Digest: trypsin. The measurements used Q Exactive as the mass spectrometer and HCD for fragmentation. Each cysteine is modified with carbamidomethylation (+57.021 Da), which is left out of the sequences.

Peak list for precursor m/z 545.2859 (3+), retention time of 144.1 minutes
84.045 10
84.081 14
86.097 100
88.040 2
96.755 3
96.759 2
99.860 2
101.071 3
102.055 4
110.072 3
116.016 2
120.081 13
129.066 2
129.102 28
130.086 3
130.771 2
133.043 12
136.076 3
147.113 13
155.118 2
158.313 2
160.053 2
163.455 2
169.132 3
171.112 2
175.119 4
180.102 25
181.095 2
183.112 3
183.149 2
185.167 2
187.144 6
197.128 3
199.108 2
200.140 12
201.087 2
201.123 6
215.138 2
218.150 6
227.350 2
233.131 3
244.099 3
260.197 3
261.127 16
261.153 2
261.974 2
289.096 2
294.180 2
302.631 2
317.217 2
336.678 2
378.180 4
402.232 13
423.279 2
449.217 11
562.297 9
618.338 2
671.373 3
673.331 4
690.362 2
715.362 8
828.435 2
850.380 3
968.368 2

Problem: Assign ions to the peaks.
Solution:
  147.113 y1
  218.150 y2
  378.180 y3
  449.217 y4
  562.297 y5
  690.362 y6
  850.380 y7
  215.138 b2
  671.373 b6
  129.102 y1-18
  130.086 y1-17
  200.140 y2-18
  201.123 y2-17
  673.331 y6-17
  197.128 b2-18
  187.144 a2
  289.096 int. CQ
  84.045 immonium Q-17
  84.081 immonium K-17
  86.097 immonium L/I
  88.040 immonium D
  101.071 immonium Q
  133.043 immonium C(cam)

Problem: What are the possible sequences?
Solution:
* LTNKDVICQIACAK	high, 99%

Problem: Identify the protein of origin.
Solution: Large ribosomal subunit protein uL18 (TRIADDRAFT_37180, B3RNF8, Trichoplax adhaerens), residues 55 to 68.

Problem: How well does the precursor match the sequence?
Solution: By calculation the m/z is 545.2849, which means an error of +1.9 ppm.

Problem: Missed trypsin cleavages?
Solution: Yes: after K4 (1 in all).